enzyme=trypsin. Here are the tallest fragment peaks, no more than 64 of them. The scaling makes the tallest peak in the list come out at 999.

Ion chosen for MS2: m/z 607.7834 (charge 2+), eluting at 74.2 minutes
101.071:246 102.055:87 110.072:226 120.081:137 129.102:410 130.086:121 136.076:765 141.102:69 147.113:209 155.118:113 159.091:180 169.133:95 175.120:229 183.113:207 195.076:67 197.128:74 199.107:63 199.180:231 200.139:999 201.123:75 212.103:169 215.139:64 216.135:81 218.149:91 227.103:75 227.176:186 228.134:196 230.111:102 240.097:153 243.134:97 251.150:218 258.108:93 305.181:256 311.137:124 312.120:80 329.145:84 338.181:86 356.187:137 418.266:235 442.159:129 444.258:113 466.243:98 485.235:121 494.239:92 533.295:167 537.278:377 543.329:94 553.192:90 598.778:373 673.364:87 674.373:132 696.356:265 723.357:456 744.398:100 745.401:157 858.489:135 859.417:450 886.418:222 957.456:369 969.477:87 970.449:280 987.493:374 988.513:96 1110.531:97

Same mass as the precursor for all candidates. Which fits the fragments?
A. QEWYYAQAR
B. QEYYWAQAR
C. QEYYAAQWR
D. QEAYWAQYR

D fits best.

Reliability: secure
Peak assignments:
| m/z | ion |
|---|---|
| 136.076 | imm. Y |
| 723.357 | y5 |
| 537.278 | y4 |
| 598.778 | p-H2O++ |
| 957.456 | y7 |
| 101.071 | a1 |
| 175.120 | y1 |
| 886.418 | y6 |
| 159.091 | imm. W |
| 240.097 | b2-H2O |
| 311.137 | b3-H2O |
| 230.111 | a2 |
| 466.243 | y3 |
| 258.108 | b2 |
| 102.055 | imm. E |
| 338.181 | y2 |
| 329.145 | b3 |
| 312.120 | b3-NH3 |